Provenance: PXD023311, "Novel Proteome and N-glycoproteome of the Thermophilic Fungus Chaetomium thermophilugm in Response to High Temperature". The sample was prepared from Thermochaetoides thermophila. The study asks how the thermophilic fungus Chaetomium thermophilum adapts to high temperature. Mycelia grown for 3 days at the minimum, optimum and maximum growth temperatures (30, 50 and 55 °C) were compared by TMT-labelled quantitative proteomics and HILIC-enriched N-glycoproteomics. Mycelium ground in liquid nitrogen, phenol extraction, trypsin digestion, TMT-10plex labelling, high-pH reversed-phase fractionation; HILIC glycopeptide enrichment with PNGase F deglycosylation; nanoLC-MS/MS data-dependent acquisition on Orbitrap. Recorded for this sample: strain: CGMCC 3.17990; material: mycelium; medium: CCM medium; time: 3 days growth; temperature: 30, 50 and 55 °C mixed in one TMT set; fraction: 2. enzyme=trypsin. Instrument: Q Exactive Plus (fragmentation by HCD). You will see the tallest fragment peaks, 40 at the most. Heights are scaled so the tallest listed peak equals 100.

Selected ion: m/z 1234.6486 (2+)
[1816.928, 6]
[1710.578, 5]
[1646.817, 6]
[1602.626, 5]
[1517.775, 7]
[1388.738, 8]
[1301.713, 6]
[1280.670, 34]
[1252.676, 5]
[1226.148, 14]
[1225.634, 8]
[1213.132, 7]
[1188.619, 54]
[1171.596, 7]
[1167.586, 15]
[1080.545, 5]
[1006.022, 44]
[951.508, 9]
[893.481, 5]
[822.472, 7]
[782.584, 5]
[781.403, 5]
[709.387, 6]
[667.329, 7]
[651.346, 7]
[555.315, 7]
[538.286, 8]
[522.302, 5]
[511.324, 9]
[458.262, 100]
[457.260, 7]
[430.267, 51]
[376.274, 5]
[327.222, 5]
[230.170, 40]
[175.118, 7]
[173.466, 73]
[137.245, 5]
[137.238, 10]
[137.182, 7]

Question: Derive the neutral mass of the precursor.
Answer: First m/z − 1.00728, then × 2: 2467.283 Da.

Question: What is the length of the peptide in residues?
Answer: The peptide is 20 residues long.

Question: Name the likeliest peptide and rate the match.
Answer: [TMT6plex]-PMPPGLEESLPPTLEELFSR - secure

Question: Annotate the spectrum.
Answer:
mz,ion
175.118,y1
230.170,cleaved tag
327.222,b1
430.267,a2
458.262,b2
522.302,y4
538.286,int. PPTLE
555.315,b3
651.346,y5
667.329,int. PPTLEE
709.387,b5
822.472,b6
893.481,y7
951.508,b7
1006.022,y18 2+
1080.545,b8
1167.586,b9
1171.596,y10-NH3
1188.619,y10
1225.634,precursor-H2O 2+
1226.148,precursor-NH3 2+
1252.676,a10
1280.670,b10
1301.713,y11
1388.738,y12
1517.775,y13
1646.817,y14
1816.928,y16

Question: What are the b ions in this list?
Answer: b1, b2, b3, b5, b6, b7, b8, b9 and b10.

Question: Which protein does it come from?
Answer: Sorting nexin MVP1 (CTHT_0072190, G0SFU7, Chaetomium thermophilum), residues 477 to 496.

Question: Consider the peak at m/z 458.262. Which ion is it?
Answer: The ion at m/z 458.262 is b2, corresponding to the first 2 residues (PM), charge 1+.

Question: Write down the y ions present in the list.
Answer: y1, y4, y5, y7, y10, y11, y12, y13, y14, y16 and y18.